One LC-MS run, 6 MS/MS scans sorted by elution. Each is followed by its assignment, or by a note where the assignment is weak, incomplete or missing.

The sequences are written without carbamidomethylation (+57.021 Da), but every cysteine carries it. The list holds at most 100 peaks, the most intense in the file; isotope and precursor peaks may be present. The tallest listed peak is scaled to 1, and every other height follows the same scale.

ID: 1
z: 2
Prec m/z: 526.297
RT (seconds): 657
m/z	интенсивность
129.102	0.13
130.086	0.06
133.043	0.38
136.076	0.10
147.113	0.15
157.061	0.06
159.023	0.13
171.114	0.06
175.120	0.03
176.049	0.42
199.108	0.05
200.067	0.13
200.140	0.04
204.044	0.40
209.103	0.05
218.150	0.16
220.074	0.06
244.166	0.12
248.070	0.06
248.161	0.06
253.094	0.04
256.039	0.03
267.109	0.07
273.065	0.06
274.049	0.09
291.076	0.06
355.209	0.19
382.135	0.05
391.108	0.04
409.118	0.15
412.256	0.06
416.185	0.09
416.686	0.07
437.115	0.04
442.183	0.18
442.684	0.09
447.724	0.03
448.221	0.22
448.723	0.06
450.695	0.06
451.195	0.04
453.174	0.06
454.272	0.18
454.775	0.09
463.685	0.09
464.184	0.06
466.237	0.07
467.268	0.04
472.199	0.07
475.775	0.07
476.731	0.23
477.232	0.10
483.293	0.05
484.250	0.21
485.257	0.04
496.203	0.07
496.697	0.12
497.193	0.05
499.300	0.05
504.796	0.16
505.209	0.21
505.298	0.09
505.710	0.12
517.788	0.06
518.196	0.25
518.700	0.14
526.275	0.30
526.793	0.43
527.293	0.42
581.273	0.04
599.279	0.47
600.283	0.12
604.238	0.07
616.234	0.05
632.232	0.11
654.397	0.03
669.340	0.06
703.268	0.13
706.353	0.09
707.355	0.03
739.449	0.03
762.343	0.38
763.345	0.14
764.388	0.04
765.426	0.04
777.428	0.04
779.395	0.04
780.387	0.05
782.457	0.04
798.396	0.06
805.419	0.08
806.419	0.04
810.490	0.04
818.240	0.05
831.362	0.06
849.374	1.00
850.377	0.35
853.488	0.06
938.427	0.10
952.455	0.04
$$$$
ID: TPAQK(+43.01)APAPK (uncertain)
Matched peaks: y1-H2O (129.10), y1-NH3 (130.09), y1 (147.11), a2 (171.11), b2 (199.11), y2 (244.17), y4 (412.26), y9 2+ (475.78), y5 (483.29), precursor-NH3 2+ (517.79), y6 (654.40), y7-NH3 (765.43), y7 (782.46), y8 (853.49)

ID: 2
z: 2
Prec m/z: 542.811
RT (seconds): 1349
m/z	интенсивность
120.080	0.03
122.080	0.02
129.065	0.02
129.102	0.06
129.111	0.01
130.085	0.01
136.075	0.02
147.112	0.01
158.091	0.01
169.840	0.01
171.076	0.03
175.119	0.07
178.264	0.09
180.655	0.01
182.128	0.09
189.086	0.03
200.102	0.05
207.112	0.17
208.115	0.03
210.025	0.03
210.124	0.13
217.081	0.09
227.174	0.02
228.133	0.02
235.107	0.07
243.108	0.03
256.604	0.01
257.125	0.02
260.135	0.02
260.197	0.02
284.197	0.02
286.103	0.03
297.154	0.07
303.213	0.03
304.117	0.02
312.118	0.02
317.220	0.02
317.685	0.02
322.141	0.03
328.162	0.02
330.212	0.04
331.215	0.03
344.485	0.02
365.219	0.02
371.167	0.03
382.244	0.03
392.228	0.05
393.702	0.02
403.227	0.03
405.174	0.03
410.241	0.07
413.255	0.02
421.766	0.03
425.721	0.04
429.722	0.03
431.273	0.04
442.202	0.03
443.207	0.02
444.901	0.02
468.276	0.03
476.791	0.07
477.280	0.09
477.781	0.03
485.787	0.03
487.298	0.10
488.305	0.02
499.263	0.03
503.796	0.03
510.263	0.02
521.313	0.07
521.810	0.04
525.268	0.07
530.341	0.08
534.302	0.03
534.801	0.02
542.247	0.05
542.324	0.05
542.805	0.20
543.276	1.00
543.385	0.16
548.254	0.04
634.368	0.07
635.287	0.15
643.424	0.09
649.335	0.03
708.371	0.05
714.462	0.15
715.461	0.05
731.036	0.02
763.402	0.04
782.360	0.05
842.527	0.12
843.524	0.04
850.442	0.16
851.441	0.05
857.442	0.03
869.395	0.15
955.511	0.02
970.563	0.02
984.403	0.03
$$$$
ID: (+43.01)-AQQALVQKR (probable)
Formula: C45H81N17O14 | Explained intensity: 18% | Protein match: ATP synthase peripheral stalk subunit b, mitochondrial (Atp5pb, Q9CQQ7) | Location: 155-163 | Stretches of unproven order: A1-Q2
Matched peaks: y1-NH3 (158.09), y1 (175.12), b2 (243.11), int. ALV (284.20), y2 (303.21), int. QQA (328.16), b3 (371.17), y7-NH3 2+ (413.26), y7 2+ (421.77), y3 (431.27), b4 (442.20), y8-NH3 2+ (477.28), y8-NH3 2+ isotope (477.78), y4 (530.34), precursor-NH3 2+ (534.30), precursor-NH3 2+ isotope (534.80), y5 (643.42), y6 (714.46), y6 isotope (715.46), y7 (842.53), y7 isotope (843.52)

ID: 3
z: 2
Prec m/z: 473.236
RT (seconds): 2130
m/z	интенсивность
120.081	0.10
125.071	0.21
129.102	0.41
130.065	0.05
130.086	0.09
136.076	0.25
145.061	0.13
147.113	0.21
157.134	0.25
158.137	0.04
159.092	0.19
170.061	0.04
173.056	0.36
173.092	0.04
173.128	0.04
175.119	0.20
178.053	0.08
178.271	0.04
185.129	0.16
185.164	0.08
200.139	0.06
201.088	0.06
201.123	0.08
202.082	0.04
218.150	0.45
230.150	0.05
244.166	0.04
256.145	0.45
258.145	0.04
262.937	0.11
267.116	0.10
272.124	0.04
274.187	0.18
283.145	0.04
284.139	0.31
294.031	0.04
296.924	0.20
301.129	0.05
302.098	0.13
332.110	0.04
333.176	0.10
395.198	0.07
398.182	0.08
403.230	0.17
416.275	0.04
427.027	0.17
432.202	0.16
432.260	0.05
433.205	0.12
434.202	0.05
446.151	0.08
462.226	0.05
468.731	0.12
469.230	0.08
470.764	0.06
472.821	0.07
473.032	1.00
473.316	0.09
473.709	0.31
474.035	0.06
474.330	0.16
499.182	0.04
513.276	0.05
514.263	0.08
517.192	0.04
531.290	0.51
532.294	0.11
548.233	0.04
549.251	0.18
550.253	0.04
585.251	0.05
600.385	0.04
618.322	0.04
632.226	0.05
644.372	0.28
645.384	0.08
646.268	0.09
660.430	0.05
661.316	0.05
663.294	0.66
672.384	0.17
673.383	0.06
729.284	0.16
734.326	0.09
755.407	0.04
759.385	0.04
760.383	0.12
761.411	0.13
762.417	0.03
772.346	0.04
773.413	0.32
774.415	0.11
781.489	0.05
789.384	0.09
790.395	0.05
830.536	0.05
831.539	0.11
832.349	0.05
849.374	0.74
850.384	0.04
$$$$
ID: (+43.01)-EEIQEVR (probable)
Formula: C38H64N12O16 | Explained intensity: 20% | Stretches of unproven order: none
Matched peaks: a1 (145.06), b1 (173.06), y1 (175.12), y2 (274.19), b2 (302.10), y3 (403.23), y4-H2O (513.28), y4-NH3 (514.26), y4 (531.29), y4 isotope (532.29), y5 (644.37), y6-H2O (755.41), y6 (773.41), y6 isotope (774.42)

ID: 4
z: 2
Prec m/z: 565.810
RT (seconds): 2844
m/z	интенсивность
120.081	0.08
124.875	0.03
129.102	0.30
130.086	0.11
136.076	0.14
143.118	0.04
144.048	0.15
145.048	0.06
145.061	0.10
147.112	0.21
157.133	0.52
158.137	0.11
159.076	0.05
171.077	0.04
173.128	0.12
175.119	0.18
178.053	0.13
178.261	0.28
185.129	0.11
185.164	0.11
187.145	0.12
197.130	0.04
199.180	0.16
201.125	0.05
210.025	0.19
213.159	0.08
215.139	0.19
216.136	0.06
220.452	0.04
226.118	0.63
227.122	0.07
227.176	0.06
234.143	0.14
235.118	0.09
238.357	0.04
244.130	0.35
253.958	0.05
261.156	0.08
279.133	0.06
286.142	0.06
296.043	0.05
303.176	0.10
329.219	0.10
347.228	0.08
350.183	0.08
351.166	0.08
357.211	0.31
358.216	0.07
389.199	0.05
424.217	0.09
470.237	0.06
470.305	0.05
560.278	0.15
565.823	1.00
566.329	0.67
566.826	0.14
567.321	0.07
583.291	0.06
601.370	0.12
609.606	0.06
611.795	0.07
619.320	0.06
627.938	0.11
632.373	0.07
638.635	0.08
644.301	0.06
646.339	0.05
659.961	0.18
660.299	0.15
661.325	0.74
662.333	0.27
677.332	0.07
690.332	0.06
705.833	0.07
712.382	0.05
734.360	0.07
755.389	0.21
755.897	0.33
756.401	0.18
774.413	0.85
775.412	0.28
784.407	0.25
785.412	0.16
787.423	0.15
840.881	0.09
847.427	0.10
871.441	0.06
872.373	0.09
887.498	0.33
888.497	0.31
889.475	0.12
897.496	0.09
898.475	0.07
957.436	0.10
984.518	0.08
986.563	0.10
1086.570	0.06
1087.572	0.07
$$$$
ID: (+43.01)-TVIITQEQR (probable)
Formula: C47H83N15O17 | Explained intensity: 34% | Protein match: Phosphoenolpyruvate carboxykinase, cytosolic [GTP] (Pck1, Q9Z2V4) | Location: 92-100 | Stretches of unproven order: Q6-E7
Matched peaks: b1 (145.06), y1 (175.12), a2 (216.14), b2-H2O (226.12), b2-H2O isotope (227.12), b2 (244.13), y2 (303.18), a3 (329.22), b3 (357.21), b3 isotope (358.22), y4 (560.28), y5-NH3 (644.30), y5 (661.33), y5 isotope (662.33), y6 (774.41), y6 isotope (775.41), y7 (887.50), y7 isotope (888.50), y8 (986.56)

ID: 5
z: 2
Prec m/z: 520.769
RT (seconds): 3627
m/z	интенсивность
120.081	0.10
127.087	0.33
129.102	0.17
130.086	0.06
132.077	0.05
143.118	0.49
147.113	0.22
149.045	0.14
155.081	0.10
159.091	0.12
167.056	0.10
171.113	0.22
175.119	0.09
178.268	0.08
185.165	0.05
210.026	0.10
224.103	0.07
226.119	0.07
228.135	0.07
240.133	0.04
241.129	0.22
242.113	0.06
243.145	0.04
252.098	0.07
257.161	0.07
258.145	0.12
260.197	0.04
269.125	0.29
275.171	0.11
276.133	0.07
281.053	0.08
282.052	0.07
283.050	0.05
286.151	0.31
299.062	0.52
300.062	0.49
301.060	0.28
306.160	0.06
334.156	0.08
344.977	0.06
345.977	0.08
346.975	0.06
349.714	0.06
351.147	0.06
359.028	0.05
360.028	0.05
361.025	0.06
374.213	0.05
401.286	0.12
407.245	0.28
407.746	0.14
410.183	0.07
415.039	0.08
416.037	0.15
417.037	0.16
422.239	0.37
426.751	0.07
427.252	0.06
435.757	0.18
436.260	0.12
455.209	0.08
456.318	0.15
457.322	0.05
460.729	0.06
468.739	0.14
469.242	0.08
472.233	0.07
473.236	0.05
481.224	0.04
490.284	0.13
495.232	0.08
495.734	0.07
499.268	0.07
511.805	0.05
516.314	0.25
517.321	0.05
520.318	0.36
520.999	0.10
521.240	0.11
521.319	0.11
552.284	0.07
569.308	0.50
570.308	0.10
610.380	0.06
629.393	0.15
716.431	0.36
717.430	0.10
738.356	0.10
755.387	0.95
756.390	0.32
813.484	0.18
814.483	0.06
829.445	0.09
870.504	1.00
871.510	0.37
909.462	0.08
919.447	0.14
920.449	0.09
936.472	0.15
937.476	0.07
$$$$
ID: NK(+43.01)WFFQK (probable)
Formula: C51H69N13O11 | Explained intensity: 29% | Protein match: Large ribosomal subunit protein eL27 (Rpl27, P61358) | Location: 127-133 | Stretches of unproven order: N1-K2
Matched peaks: imm F (120.08), y1-H2O (129.10), y1-NH3 (130.09), y1 (147.11), imm W (159.09), y2-H2O (257.16), y2-NH3 (258.15), b2-NH3 (269.13), y2 (275.17), b2 (286.15), y3 (422.24), b3-NH3 (455.21), b3 (472.23), b3 isotope (473.24), int. WFF (481.22), y4-NH3 (552.28), y4 (569.31), y4 isotope (570.31), y5-NH3 (738.36), y5 (755.39), y5 isotope (756.39), y6-NH3 (909.46)

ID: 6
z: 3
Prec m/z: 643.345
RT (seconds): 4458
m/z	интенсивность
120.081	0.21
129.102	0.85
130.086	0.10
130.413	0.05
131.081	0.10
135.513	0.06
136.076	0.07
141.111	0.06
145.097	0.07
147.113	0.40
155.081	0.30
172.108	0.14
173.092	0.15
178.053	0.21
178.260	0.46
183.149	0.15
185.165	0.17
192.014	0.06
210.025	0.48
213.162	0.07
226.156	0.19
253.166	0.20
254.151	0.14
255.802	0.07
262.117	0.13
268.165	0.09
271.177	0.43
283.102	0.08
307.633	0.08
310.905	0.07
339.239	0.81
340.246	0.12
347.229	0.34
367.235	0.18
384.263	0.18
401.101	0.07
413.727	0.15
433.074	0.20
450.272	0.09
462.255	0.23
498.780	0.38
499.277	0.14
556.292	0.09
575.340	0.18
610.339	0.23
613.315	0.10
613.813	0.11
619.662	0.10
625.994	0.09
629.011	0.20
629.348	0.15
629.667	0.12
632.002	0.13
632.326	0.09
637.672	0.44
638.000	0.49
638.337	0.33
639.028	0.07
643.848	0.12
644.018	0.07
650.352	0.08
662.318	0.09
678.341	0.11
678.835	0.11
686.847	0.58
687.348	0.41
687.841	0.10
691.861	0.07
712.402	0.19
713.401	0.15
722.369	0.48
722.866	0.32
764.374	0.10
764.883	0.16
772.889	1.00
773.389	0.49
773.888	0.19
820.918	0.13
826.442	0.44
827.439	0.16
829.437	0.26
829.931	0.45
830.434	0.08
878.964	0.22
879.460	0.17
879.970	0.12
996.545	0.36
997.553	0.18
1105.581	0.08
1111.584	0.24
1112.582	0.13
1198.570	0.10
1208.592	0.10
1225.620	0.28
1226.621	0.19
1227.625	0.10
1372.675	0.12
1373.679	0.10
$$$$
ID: (+43.01)-KVITAFNDGLNHLDSLK (favoured); alternatively K(+43.01)VITAFNDGLNHLDSLK (outside chance)
Matched peaks (best match): imm F (120.08), y1-H2O (129.10), y1-NH3 (130.09), int. TA-CO (145.10), y1 (147.11), int. TA-H2O (155.08), b1 (172.11), int. TA (173.09), b2-H2O (253.17), b2-NH3 (254.15), int. FN (262.12), b2 (271.18), y3 (347.23), b3-NH3 (367.24), b3 (384.26), y7 2+ (413.73), y4 (462.26), y9 2+ (498.78), y9 2+ isotope (499.28), y10 2+ (556.29), y5 (575.34), y11 2+ (613.32), y11 2+ isotope (613.81), precursor-NH3 3+ (637.67), y12-NH3 2+ (678.34), y12 2+ (686.85), y12 2+ isotope (687.35), y6 (712.40), y6 isotope (713.40), y13 2+ (722.37), y13 2+ isotope (722.87), y14-NH3 2+ (764.37), y14-NH3 2+ isotope (764.88), y14 2+ (772.89), y14 2+ isotope (773.39), y14 2+ 2nd isotope (773.89), y15-NH3 2+ (820.92), y7 (826.44), y7 isotope (827.44), y15 2+ (829.44), y15 2+ isotope (829.93), y15 2+ 2nd isotope (830.43), y16 2+ (878.96), y16 2+ isotope (879.46), y16 2+ 2nd isotope (879.97), y9 (996.55), y9 isotope (997.55), y10 (1111.58), y10 isotope (1112.58), y11-NH3 (1208.59), y11 (1225.62), y11 isotope (1226.62), y11 2nd isotope (1227.63), y12 (1372.68), y12 isotope (1373.68)

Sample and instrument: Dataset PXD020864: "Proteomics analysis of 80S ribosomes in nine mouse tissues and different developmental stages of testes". Material from Mus musculus was analysed. The study profiles the protein composition of 80S monosomes purified from nine adult mouse tissues to look for tissue-specific ribosome heterogeneity. It also profiles testes at 1, 2, 3 and 4 weeks after birth to follow ribosome composition during testis development. Digestion: trypsin. Mass spectrometer Orbitrap Fusion Lumos, fragmentation HCD.